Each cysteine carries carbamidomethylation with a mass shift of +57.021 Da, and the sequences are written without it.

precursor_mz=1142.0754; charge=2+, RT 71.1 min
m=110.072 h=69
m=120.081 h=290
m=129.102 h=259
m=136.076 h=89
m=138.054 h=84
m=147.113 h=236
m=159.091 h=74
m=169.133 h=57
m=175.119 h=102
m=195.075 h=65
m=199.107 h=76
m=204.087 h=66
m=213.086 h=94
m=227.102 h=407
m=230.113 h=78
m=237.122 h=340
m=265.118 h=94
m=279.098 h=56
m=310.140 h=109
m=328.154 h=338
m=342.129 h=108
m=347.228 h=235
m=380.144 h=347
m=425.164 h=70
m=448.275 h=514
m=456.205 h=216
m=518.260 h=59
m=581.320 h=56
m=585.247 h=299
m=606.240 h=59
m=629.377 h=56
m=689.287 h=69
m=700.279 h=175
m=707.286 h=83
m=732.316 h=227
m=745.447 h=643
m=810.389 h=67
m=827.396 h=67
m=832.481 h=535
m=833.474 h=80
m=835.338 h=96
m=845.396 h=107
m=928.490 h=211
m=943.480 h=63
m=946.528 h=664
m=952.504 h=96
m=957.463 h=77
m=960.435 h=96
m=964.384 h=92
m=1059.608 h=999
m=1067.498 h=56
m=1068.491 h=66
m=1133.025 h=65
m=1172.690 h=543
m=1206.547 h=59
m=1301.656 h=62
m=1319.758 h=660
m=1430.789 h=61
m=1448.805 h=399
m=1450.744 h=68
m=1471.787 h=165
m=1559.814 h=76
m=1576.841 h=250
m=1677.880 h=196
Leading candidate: TYDPETQEFILNSPTVTSIK
Conf.: very high, 99%
PTMs: none
Protein match: Peroxisomal acyl-coenzyme A oxidase 1 (ACOX1, Q15067)
Residues: 155-174
Taxon: Homo sapiens
Observed mass: 2282.136 Da
Residues the ladder does not order: T1-Y2, P4-E5, P14-V16, S18-I19
Peak labels:
ion	m/z
Imm-F	120.08
y1-H2O+	129.10
Imm-Y	136.08
y1+	147.11
internal PT	199.11
internal DP	213.09
internal PE	227.10
internal TQ	230.11
a2+	237.12
b2+	265.12
internal YD	279.10
internal DPE	342.13
y3+	347.23
b3+	380.14
y4+	448.28
internal QEFI	518.26
internal PETQE	585.25
b5+	606.24
b6-H2O+	689.29
b6+	707.29
internal PETQEF	732.32
y7+	745.45
y8+	832.48
b7+	835.34
y9+	946.53
y17++	952.50
b8+	964.38
y10+	1059.61
y11+	1172.69
b10-H2O+	1206.55
y12+	1319.76
y13-H2O+	1430.79
y13+	1448.81
y14-NH3+	1559.81
y14+	1576.84
y15+	1677.88

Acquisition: Origin (species): Homo sapiens. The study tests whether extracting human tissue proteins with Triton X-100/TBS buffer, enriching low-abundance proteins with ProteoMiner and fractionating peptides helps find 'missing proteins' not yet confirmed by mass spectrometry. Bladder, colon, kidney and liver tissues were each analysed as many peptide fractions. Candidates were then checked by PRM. Ion dissociation was performed by HCD.